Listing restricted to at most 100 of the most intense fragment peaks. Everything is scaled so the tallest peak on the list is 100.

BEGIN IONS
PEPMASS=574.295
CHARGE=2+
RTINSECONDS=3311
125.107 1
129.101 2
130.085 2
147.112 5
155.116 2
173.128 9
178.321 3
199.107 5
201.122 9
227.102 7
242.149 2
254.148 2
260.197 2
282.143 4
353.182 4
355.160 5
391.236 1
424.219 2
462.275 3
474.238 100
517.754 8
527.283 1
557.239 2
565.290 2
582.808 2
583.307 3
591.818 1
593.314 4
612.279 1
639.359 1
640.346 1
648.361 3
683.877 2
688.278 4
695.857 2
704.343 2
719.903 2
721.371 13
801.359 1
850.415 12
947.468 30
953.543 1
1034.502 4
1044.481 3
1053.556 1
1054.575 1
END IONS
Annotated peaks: y1 at 147.112 | y2 at 260.197 | y3 at 391.236 | y4 at 462.275 | y5 at 593.314 | y6 at 721.371 | y7 at 850.415 | y8 at 947.468 | y8(2+) at 474.238 | y9 at 1034.502 | y9(2+) at 517.754 | b2 at 201.122 | y1-H2O at 129.101 | y1-NH3 at 130.085 | y6-NH3 at 704.343 | a2 at 173.128 | prec-H2O(2+) at 565.290 | internal-PE-CO at 199.107 | internal-PE at 227.102 | internal-PEQ at 355.160 | internal-PEQMA at 557.239 | internal-PEQMAM at 688.278
Match: LSPEQMAMLK (confidence 99%)
Elemental formula: C49H86N12O15S2 | Calculated mass: 1146.5777 Da | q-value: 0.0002 | Observed mass: 1146.575 Da | Order not fixed by the main ion series: none

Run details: Species listed for the study: Yarrowia lipolytica and Rhodotorula toruloides. Experimental condition: strain: IFO0880; material: cells; method: label-free data-dependent acquisition, Orbitrap Fusion Lumos. The peptides result from digestion with trypsin. The technique used to fragment the peptides was HCD.